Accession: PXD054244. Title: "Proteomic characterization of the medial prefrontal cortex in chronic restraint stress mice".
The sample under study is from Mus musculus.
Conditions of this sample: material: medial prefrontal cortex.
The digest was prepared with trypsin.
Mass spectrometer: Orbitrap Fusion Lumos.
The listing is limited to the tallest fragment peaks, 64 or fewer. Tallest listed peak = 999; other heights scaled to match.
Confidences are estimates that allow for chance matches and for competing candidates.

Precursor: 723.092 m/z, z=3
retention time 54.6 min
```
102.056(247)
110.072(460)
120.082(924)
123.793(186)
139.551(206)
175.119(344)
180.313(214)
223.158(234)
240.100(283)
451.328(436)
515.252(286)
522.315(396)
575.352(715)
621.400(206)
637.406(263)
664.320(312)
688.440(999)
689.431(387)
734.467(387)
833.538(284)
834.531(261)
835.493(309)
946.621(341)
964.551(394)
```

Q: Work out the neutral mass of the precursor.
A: The neutral mass is 2166.254 Da, from (m/z − 1.00728) × 3.

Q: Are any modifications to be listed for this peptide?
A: Yes, namely a TMTpro tag on the N-terminus.

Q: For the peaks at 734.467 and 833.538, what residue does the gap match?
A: It works out to 99.071, which fits valine (V) (residue mass 99.068).

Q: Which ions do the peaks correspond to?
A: 175.119 y1 | 522.315 y4 | 734.467 y6 | 833.538 y7 | 946.621 y8 | 575.352 b3 | 688.440 b4 | 835.493 b5 | 964.551 b6 | 102.056 imm(E) | 110.072 imm(H) | 120.082 imm(F)

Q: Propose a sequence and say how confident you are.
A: (tmtpro)-GVNLFEQELVLVPIHR
How sure: confident, 99%
Could also be: none in contention

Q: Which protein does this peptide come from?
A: Sentrin-specific protease 2 (Senp2, Q91ZX6), residues 459 to 474.

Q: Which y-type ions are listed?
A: y1, y4, y6, y7 and y8.

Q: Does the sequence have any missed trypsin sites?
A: No site was missed.

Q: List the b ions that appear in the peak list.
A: b3, b4, b5 and b6.